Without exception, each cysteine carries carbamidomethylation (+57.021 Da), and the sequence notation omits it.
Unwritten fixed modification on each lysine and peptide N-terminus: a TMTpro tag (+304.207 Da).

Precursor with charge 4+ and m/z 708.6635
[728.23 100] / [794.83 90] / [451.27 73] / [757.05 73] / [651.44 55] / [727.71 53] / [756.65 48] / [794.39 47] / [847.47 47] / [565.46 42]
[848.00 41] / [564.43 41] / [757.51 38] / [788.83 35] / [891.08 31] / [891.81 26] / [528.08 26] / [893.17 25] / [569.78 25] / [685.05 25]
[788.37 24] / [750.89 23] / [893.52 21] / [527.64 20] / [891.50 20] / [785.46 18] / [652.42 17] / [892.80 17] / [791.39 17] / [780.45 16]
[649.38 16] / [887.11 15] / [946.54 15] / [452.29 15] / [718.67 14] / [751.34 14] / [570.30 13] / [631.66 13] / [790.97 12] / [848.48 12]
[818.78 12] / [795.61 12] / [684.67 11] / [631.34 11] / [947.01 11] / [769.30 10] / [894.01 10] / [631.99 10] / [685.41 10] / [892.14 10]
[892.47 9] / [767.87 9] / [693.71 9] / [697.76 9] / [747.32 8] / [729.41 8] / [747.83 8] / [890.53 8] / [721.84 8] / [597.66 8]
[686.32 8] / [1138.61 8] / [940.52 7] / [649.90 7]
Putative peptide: RYAGLKPGELPTCESLK
Estimated probability: 99%
Mods: only the fixed ones; Cleavages seen: 8 of 16; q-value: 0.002; Protein match: Phosphoglycerate mutase (PGAM2, G7MLE5); Taxon: Macaca mulatta
Peaks accounted for: 451.27 [y1]; 452.29 [y1 isotope]; 564.43 [y2]; 565.46 [b10^3]; 649.38 [b6^2]; 651.44 [y3]; 652.42 [y3 isotope]; 757.05 [b15^3]; 767.87 [y11^2]; 780.45 [y4]; 790.97 [b9^2]; 794.83 [b16^3]; 847.47 [b10^2]; 940.52 [y5]; 946.54 [b12^2]; 1138.61 [y7]

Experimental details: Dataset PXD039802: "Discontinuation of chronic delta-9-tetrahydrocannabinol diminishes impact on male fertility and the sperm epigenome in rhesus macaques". Sample: Macaca mulatta. Recorded for this sample: run type: fraction series; material: seminal fluid; mixed conditions: pre-THC, moderate THC, heavy THC and post-discontinuation samples plus pooled reference. Proteins were cut into peptides with trypsin. The spectra were recorded on Orbitrap Fusion. Fragment masses are of low resolution, good to about 0.5 m/z.